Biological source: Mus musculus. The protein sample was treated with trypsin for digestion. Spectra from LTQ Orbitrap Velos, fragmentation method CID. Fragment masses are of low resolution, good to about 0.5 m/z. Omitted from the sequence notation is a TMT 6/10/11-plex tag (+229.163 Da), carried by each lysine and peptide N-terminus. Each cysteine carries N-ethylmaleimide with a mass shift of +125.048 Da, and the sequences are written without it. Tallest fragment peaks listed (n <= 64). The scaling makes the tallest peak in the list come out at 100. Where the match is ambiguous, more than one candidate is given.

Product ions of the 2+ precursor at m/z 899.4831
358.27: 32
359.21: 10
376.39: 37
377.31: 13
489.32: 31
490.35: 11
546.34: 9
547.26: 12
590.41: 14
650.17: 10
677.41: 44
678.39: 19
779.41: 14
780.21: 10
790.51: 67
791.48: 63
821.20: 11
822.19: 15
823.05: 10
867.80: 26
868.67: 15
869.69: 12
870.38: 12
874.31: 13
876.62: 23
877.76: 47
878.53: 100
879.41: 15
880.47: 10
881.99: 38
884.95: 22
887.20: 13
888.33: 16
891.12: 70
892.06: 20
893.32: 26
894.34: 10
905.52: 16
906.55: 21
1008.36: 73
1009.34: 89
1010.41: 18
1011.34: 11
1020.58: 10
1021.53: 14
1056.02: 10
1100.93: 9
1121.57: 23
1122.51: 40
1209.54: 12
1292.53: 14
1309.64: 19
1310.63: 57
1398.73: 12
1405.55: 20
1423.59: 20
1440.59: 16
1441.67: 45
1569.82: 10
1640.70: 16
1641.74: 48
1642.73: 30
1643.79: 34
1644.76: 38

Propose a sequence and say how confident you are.
#1 QMGMTDDLSTIK [near certain, 99%]

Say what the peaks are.
376.39  y1
590.41  y3
790.51  y5
905.52  y6
1020.58  y7
1440.59  y11
358.27  b1
546.34  b3
893.32  b6
1008.36  b7
1423.59  y11-NH3
1405.55  b11-NH3
489.32  y2 or b2
677.41  y4 or b4
1121.57  y8 or b8
1292.53  b10-NH3 or y10-NH3
1309.64  y10 or b10
359.21  b1 M+1
377.31  y1 M+1
894.34  b6 M+1

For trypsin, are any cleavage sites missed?
None.

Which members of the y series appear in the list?
y1, y3, y5, y6, y7 and y11.